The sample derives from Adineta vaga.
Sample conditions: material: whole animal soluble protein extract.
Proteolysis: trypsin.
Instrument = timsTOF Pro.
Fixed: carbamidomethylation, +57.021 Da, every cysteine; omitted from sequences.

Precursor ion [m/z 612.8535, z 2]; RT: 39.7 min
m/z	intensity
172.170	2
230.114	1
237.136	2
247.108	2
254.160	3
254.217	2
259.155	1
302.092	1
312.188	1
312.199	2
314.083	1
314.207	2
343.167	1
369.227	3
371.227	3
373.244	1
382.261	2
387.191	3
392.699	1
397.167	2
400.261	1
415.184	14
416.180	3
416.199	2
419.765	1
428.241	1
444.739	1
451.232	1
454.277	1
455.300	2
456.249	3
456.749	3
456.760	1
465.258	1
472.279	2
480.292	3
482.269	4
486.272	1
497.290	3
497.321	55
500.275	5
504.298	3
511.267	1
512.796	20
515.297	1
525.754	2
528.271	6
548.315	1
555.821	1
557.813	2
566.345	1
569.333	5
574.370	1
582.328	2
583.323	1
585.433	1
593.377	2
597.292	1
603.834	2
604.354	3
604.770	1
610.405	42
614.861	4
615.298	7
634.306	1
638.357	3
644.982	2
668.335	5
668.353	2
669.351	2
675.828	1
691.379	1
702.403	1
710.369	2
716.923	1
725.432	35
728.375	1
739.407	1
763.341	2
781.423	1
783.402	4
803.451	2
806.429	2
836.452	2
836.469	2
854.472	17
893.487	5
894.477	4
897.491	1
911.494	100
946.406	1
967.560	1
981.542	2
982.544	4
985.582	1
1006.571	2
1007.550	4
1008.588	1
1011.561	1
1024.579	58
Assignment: TVIGEDIPRPK - 75%; or another sequence or form - 25%
Observed mass: 1223.692 Da
Explained peaks: y(3) (400.261) | y(4) (497.321) | y(5) (610.405) | y(6) (725.432) | y(7) (854.472) | y(8) (911.494) | y(8)^2+ (456.249) | y(9) (1024.579) | y(9)^2+ (512.796) | b(3) (314.207) | b(4) (371.227) | b(5) (500.275) | b(6) (615.298) | b(7) (728.375) | b(9) (981.542) | y(4)-NH3 (480.292) | y(5)-NH3 (593.377) | y(7)-H2O (836.469) | y(8)-H2O (893.487) | y(8)-NH3 (894.477) | y(9)-H2O (1006.571) | y(9)-NH3 (1007.550) | b(5)-H2O (482.269) | b(6)-H2O (597.292) | b(7)-H2O (710.369) | a(5) (472.279) | internal PR (254.160) | internal IGED (415.184) | y(8)^2+ iso1 (456.749)